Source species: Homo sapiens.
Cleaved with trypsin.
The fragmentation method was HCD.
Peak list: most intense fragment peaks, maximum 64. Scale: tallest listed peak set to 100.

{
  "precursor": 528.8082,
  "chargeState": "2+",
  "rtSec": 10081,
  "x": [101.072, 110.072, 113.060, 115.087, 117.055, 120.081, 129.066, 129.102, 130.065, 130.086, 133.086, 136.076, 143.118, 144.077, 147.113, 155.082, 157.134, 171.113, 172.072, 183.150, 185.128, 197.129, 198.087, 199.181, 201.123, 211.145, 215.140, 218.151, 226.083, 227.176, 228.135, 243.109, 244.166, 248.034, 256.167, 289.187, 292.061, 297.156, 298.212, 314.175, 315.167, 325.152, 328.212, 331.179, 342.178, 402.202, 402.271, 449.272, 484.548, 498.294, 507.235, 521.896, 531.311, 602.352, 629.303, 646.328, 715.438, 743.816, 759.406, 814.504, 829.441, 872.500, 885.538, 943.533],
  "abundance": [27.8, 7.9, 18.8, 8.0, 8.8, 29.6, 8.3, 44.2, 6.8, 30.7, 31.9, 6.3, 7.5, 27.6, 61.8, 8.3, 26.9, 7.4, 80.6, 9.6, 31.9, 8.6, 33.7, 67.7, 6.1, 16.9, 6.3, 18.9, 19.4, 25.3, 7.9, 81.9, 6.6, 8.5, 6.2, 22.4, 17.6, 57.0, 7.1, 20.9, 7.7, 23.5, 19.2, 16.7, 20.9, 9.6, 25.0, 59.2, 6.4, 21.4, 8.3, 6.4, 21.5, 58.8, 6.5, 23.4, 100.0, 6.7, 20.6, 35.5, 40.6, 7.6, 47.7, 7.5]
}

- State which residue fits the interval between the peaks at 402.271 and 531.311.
  Between the peaks lies a gap of 129.040, matching glutamate (E), for which the residue mass is 129.043.

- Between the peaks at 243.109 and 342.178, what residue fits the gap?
  The difference is 99.069, which corresponds to valine (V), residue mass 99.068.

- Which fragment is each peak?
  147.113 -> y1 +K; 218.151 -> y2 +A; 289.187 -> y3 +A; 402.271 -> y4 +L; 531.311 -> y5 +E; 602.352 -> y6 +A; 715.438 -> y7 +L; 814.504 -> y8 +V; 885.538 -> y9 +A; 172.072 -> b1 +(+43.01)-Q; 243.109 -> b2 +A; 342.178 -> b3 +V; 129.102 -> y1-18; 130.086 -> y1-17; 201.123 -> y2-17; 226.083 -> b2-17; 325.152 -> b3-17; 144.077 -> a1; 143.118 -> AV-28 internal; 157.134 -> LA-28 internal; 171.113 -> AV internal; 185.128 -> LA internal; 256.167 -> LAA internal; 101.072 -> Imm-Q

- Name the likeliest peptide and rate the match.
  (+43.01)-QAVLAELAAK
Certainty: 0.99

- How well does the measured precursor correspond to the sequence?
  The theoretical m/z is 528.8060, which gives an error of +4.1 ppm.

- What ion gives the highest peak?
  m/z: 715.438 | Ion: y7 | Description: the last 7 residues (LAELAAK), charge 1+

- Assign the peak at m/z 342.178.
  The signal at m/z 342.178 corresponds to b3, namely the first 3 residues (QAV), charge 1+.

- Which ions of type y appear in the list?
  y1, y2, y3, y4, y5, y6, y7, y8 and y9.